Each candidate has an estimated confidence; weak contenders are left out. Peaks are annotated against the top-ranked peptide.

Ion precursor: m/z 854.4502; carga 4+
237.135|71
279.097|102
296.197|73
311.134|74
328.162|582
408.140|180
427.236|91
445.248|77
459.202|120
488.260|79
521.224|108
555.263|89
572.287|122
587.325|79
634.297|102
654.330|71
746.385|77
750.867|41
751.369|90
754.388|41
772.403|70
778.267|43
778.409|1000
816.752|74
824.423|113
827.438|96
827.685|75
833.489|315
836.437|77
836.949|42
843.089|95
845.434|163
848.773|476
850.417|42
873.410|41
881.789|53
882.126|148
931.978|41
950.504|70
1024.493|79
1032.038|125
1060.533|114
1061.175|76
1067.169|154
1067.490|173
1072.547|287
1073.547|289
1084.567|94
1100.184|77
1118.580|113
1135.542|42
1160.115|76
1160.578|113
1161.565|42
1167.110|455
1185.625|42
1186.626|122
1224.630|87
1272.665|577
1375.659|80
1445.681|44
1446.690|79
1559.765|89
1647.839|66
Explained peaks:
833.489 y7
1647.839 y15
824.423 y15++
931.978 y17++
1118.580 y20++
1167.110 y21++
778.409 y21+++
1272.665 y23++
848.773 y23+++
881.789 y24+++
328.162 b3
459.202 b4
572.287 b5
772.403 b7
311.134 b3-NH3
555.263 b5-NH3
654.330 b6-NH3
754.388 b7-H2O
950.504 b9-H2O
1032.038 b19-H2O++
445.248 internal MLVT
882.126 y24+++ iso1
Sequence: NNVMLVTVPNPPLYSKPSEGDNSKPATYLIR - 0.90
Modified residues: none; Calculated mass: 3413.7653 Da; Share of listed intensity explained: 55%; Bonds covered: 10 of 30; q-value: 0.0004; Protein: RanBD1 domain-containing protein (NEMVEDRAFT_v1g237429, A7SQ74); Location: 388-418; Residues the ladder does not order: N1-V3, V6-T7, P9-N10, P12-Y14, S15-K16, P17-K24, P25-R31

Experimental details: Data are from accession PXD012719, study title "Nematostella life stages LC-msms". Sample: Nematostella vectensis. The peptides result from digestion with trypsin. Mass spectrometer: Q Exactive. Fragmentation method: HCD.